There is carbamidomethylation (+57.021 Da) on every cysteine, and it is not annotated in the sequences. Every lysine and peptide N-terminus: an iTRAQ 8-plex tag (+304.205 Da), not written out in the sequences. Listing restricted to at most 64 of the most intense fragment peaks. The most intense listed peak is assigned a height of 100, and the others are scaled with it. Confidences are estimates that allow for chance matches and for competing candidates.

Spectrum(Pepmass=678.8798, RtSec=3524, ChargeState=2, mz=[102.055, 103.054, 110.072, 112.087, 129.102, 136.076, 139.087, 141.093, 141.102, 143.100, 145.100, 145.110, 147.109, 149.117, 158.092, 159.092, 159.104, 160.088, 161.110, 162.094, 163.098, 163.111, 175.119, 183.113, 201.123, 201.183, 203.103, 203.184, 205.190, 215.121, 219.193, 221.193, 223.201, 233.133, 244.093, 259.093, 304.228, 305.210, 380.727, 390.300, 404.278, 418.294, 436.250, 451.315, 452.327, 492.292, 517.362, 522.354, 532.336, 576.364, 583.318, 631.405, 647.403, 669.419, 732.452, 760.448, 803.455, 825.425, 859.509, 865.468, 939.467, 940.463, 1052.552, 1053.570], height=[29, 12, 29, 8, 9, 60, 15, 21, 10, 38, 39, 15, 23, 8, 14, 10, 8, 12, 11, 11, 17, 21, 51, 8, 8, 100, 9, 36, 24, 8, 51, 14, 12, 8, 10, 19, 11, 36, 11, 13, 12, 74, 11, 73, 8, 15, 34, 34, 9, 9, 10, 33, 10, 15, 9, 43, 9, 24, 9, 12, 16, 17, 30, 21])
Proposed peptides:
1) LNGFEVFAR, 95%
Modifications: only the fixed ones
Share of listed intensity explained: 23%
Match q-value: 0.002
Order not shown by the fragments: G3-E5, V6-A8
What each peak is: imm(E) 102.06, imm(R-NH3) 112.09, y1-NH3 158.09, y1 175.12, cleaved tag 305.21, a1 390.30, b1 418.29, y4 492.29, b2 532.34, y7 825.43, b5 865.47, y8 939.47, y8 isotope 940.46

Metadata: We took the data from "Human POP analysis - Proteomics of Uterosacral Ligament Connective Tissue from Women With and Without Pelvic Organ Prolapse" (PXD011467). Source organism: Homo sapiens. Sample conditions: material: uterosacral ligament connective tissue. Proteolysis was carried out with trypsin. Mass spectrometer used: Q Exactive.